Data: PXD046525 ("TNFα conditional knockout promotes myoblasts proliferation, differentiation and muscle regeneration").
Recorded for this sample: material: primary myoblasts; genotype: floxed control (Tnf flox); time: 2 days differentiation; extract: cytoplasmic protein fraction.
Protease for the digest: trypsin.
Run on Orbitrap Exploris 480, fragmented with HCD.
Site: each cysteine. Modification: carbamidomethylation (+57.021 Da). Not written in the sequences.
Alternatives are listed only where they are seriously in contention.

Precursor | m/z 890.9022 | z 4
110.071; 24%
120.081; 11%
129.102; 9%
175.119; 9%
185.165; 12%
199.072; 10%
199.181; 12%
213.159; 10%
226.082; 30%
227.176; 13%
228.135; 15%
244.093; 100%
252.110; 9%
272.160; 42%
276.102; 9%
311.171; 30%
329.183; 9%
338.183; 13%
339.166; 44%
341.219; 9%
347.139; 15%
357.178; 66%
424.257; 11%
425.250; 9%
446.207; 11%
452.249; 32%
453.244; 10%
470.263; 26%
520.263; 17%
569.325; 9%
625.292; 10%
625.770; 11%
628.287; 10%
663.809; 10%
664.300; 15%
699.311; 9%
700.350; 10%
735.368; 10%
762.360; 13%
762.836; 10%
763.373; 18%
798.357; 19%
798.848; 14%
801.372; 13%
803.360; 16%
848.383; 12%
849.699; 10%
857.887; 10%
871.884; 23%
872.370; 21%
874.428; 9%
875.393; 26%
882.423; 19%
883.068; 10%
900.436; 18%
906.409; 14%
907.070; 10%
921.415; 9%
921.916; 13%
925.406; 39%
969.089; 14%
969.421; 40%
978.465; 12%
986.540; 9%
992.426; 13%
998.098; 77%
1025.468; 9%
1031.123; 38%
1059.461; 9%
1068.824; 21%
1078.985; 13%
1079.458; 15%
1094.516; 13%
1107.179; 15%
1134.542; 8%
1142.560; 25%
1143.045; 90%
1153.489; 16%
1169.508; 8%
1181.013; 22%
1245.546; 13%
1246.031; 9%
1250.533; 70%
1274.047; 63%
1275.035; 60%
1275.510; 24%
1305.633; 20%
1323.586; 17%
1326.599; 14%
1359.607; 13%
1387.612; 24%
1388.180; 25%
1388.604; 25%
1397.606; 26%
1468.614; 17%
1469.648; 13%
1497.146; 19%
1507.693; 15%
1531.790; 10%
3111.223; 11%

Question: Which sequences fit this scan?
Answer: ENILVSMGAVGEGFHNYHHAFPYDYSASEYR, probability 0.99

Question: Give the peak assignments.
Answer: [(175.119, "y1"), (338.183, "y2"), (625.292, "y5"), (875.393, "y7"), (1153.489, "y9"), (1250.533, "y10"), (625.770, "y10^2"), (1397.606, "y11"), (699.311, "y11^2"), (803.360, "y13^2"), (871.884, "y14^2"), (1078.985, "y17^2"), (1181.013, "y19^2"), (1245.546, "y20^2"), (1274.047, "y21^2"), (849.699, "y21^3"), (1323.586, "y22^2"), (906.409, "y23^3"), (1387.612, "y24^2"), (925.406, "y24^3"), (969.089, "y25^3"), (998.098, "y26^3"), (1031.123, "y27^3"), (1068.824, "y28^3"), (244.093, "b2"), (357.178, "b3"), (470.263, "b4"), (569.325, "b5"), (978.465, "b18^2"), (226.082, "b2-H2O"), (339.166, "b3-H2O"), (452.249, "b4-H2O"), (762.360, "b15-H2O^2"), (329.183, "a3"), (185.165, "internal LV-CO"), (199.181, "internal IL-CO"), (213.159, "internal LV"), (227.176, "internal IL"), (228.135, "internal NI"), (252.110, "internal HN"), (276.102, "internal SMG"), (341.219, "internal NIL"), (347.139, "internal SMGA"), (110.071, "Imm-H"), (120.081, "Imm-F"), (969.421, "y25^3 13C")]

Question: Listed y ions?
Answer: y1, y2, y5, y7, y9, y10, y11, y13, y14, y17, y19, y20, y21, y22, y23, y24, y25, y26, y27 and y28.

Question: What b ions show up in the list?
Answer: b2, b3, b4, b5 and b18.

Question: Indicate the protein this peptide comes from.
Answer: Stearoyl-CoA desaturase 2 (Scd2, P13011), residues 283 to 313.